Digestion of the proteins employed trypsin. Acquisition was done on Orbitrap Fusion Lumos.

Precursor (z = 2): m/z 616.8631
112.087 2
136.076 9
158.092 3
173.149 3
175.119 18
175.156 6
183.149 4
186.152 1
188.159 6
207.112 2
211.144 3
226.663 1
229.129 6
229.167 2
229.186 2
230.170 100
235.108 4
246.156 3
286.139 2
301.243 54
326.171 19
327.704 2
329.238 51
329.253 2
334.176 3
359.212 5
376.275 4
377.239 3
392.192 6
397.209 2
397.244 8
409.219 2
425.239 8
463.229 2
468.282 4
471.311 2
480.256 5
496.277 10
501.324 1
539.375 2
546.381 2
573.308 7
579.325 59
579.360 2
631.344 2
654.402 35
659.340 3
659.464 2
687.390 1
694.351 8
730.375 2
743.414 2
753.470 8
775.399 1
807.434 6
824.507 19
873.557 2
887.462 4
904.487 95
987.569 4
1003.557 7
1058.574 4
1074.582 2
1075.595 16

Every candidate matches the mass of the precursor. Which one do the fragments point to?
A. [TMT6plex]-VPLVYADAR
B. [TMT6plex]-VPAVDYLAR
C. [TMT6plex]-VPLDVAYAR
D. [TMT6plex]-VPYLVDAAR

Selected: C, [TMT6plex]-VPLDVAYAR. Totals of matched b and y ions: 8 for A, 6 for B, 14 for C and 6 for D.

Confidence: confident
Peak assignments: 112.087 imm. R-NH3; 136.076 imm. Y; 158.092 y1-NH3; 175.119 y1; 183.149 int. PL-CO; 207.112 int. AY-CO; 211.144 int. PL; 229.129 y2-NH3; 230.170 whole tag; 235.108 int. AY; 246.156 y2; 286.139 int. DVA; 301.243 a1; 326.171 int. PLD; 329.238 b1; 334.176 int. VAY; 392.192 y3-NH3; 409.219 y3; 425.239 int. PLDV; 463.229 y4-NH3; 480.256 y4; 496.277 int. PLDVA; 539.375 b3; 579.325 y5; 654.402 b4; 659.340 int. PLDVAY; 694.351 y6; 753.470 b5; 807.434 y7; 824.507 b6; 887.462 y8-NH3; 904.487 y8; 987.569 b7